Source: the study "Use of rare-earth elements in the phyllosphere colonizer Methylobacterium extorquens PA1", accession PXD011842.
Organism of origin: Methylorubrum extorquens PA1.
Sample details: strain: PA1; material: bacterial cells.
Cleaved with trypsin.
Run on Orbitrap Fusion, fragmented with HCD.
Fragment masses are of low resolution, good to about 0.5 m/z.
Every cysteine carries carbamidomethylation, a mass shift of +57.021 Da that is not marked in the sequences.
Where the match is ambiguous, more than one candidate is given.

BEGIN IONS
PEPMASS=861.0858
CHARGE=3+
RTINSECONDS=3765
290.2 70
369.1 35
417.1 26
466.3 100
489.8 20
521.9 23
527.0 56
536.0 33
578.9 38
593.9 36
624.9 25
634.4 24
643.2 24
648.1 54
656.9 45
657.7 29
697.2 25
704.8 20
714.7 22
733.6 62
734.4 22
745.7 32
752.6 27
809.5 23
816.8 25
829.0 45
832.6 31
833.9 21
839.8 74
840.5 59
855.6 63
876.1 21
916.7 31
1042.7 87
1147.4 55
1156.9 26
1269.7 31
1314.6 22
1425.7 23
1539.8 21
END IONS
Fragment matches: {"290.2": "y2 +DR", "634.4": "y5 +TKD", "733.6": "y6 +V", "832.6": "y7 +V", "417.1": "y7++", "1042.7": "y9 +PL", "521.9": "y9++", "1156.9": "y10 +N", "578.9": "y10++", "1269.7": "y11 +I", "536.0": "b9++", "656.9": "b11++ +LE", "1425.7": "b12 +I", "1539.8": "b13 +N", "648.1": "b11-H2O++", "704.8": "b12-H2O++ or b12-NH3++", "855.6": "precursor-H2O+++", "734.4": "y6 iso1"}
Top candidate: AFRDCDGTM(+15.99)LEINPLVVTKDDR (confidence 0.90)
Mods: oxidation on M9
Calculated mass: 2580.2312 Da
Precursor error: +1.7 ppm
Share of listed intensity explained: 47%
Bond coverage: 8 of 21
Protein: Succinate--CoA ligase [ADP-forming] subunit beta (mtkA, A0A1S1P402)
Organism: Methylorubrum extorquens
Observed mass: 2580.236 Da
Order taken from the database: A1-M9, L10-E11, P14-L15, T18-D20, D21-R22